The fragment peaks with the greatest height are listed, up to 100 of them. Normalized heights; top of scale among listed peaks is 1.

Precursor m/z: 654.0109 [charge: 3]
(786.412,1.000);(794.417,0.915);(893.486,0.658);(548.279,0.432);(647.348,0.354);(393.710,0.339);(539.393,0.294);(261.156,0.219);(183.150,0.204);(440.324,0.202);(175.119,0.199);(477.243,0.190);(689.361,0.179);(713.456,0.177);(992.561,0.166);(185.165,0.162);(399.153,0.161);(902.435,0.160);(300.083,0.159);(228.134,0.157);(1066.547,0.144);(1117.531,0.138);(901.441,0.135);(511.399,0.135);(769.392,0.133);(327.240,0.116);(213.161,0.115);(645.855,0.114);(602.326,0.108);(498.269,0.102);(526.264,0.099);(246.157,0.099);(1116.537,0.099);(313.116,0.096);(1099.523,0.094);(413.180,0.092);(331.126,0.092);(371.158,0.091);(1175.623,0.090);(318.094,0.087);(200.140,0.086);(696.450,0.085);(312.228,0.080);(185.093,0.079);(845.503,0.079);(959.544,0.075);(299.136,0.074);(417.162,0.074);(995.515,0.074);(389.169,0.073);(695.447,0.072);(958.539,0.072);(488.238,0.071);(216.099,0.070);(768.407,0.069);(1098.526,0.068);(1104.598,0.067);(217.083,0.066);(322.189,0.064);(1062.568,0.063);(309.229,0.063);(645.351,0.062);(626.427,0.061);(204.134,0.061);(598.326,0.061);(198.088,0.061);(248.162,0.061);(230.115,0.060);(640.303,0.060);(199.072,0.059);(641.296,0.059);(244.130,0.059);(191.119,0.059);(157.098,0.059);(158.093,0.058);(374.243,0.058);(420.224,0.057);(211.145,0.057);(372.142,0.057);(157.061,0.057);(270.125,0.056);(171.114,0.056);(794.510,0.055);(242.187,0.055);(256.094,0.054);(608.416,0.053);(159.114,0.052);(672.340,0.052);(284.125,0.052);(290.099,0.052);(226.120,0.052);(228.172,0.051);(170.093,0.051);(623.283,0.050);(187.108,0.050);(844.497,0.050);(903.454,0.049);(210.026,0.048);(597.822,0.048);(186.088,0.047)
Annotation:
198.088	internal GGT-H2O
211.145	b_2-NH3
216.099	internal GGT
228.172	b_2
244.130	y_2-NH3
261.156	y_2
299.136	internal PSN
309.229	b_3-H2O
312.228	internal VVL
327.240	b_3
331.126	internal GGTD
371.158	internal GTDP
374.243	y_3
393.710	y_7²⁺
413.180	internal PSNN
440.324	b_4
511.399	a_5
526.264	internal PSNNL
539.393	b_5
602.326	y_5
608.416	b_6-H2O
626.427	b_6
640.303	internal PSNNLN
672.340	y_6-NH3
689.361	y_6
695.447	b_7-H2O
713.456	b_7
768.407	y_7-H2O
769.392	y_7-NH3
786.412	y_7
844.497	b_8
901.441	y_8
958.539	b_10
959.544	b_10+i
1098.526	y_11-H2O
1116.537	y_11
Leading candidate: KVVLVSSMGGTDPSNNLNK (prob. 99%)
Formula: C82H142N24O29S; Monoisotopic mass: 1959.0095 Da; Precursor error: +0.7 ppm; Share of listed intensity explained: 39%; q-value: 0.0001; Protein match: NAD(P)-binding domain-containing protein (CHLRE_06g279850v5, A0A2K3DPM9); Observed mass: 1959.011 Da; Order not fixed by the main ion series: K1-V2, N18-K19

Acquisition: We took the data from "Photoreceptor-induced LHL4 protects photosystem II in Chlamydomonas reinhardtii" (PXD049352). Species sampled: Chlamydomonas reinhardtii. Protease for the digest: trypsin. Mass spectrometer: Orbitrap Exploris 480.